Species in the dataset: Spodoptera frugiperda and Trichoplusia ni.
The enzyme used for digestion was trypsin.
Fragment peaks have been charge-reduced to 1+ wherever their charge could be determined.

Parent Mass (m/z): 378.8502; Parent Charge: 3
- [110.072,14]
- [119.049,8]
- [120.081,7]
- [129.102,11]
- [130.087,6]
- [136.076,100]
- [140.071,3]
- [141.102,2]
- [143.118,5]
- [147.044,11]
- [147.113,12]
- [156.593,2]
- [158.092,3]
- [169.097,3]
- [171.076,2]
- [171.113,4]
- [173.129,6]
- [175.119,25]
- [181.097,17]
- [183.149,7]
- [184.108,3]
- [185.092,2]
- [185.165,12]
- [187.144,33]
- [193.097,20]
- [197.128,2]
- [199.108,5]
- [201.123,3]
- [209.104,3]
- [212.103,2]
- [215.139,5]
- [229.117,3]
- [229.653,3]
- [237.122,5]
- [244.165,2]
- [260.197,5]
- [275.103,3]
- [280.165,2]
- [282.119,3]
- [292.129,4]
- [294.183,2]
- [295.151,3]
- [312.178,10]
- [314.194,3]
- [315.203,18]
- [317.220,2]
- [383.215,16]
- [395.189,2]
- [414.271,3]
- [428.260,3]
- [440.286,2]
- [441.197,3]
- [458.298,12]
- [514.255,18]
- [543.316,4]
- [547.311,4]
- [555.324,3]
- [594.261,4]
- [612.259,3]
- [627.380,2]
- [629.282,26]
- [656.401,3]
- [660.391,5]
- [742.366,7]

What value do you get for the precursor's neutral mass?
Evaluating 3 × (m/z − 1.00728) gives 1133.529 Da.

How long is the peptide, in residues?
Its length is 9 residues.

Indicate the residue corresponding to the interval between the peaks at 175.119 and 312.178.
A residue mass of 137.059, that of histidine (H), matches the observed gap of 137.059.

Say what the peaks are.
175.119: y1
312.178: y2
156.593: y2^2
383.215: y3
514.255: y4
629.282: y5
742.366: y6
292.129: b2
158.092: y1-NH3
295.151: y2-NH3
612.259: y5-NH3
275.103: b2-NH3
187.144: int(TL-CO)
197.128: int(TL-H2O)
201.123: int(LD-CO)
209.104: int(AH)
215.139: int(TL)
229.117: int(LD)
110.072: immonium H
136.076: immonium Y

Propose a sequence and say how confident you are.
YQTLDMAHR
Confidence: very high, 99%

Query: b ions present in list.
b2.

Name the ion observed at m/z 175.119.
mz=175.119; ion=y1; description=the last residue (R), charge 1+